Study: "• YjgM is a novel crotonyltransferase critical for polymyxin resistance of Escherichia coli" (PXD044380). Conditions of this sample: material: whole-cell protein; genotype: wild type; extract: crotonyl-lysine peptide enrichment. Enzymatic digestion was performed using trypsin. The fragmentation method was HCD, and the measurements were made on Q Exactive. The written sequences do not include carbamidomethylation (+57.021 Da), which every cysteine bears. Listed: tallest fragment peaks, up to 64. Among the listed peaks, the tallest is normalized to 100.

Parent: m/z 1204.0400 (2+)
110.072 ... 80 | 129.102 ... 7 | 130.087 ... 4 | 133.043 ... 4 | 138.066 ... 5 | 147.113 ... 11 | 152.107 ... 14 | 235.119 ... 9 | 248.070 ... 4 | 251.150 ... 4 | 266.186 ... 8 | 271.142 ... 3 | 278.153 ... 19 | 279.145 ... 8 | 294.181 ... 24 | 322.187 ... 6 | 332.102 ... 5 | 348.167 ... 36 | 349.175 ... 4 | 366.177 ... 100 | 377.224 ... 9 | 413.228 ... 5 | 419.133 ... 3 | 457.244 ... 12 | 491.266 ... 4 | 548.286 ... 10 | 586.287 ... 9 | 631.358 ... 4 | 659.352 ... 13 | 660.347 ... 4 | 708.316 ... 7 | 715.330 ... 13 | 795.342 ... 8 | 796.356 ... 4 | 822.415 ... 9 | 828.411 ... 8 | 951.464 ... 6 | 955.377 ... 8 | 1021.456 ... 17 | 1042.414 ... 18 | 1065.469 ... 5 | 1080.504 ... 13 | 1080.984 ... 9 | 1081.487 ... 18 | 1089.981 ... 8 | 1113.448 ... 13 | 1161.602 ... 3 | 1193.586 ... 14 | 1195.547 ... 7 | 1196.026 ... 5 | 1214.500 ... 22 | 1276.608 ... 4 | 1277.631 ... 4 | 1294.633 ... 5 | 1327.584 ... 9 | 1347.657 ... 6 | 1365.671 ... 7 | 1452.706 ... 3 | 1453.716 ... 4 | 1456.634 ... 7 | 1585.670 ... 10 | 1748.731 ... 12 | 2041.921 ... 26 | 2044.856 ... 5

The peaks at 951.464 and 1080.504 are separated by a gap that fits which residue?
That is a gap of 129.040, so it matches glutamate (E) (residue mass 129.043).

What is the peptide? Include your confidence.
- DIHPK[Crotonyl]YEEITASCSCGNVMK, probability 99%

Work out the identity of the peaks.
110.072: immonium H
129.102: y1-H2O
130.087: y1-NH3
133.043: immonium C(cam)
147.113: y1
235.119: HP internal
248.070: SC internal
251.150: IH internal
266.186: PK[Crotonyl]-CO internal
271.142: GNV internal
278.153: y2
294.181: PK[Crotonyl] internal
332.102: CGN internal
348.167: b3-H2O
366.177: b3
377.224: y3
419.133: SCGN internal
457.244: PK[Crotonyl]Y internal
491.266: y4
548.286: y5
586.287: PK[Crotonyl]YE internal
631.358: a5
659.352: b5
708.316: y6
715.330: PK[Crotonyl]YEE internal
795.342: y7
822.415: b6
828.411: PK[Crotonyl]YEEI internal
951.464: b7
955.377: y8
1021.456: y17(2+)
1042.414: y9
1065.469: b18(2+)
1080.504: b8
1080.984: y18-H2O(2+)
1081.487: y18-H2O(2+)+i
1089.981: y18(2+)
1113.448: y10
1193.586: b9
1214.500: y11
1294.633: b10
1327.584: y12
1347.657: b11-H2O
1365.671: b11
1452.706: b12
1453.716: b12+i
1456.634: y13
1585.670: y14
1748.731: y15
2041.921: y17

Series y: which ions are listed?
y1, y2, y3, y4, y5, y6, y7, y8, y9, y10, y11, y12, y13, y14, y15, y17 and y18.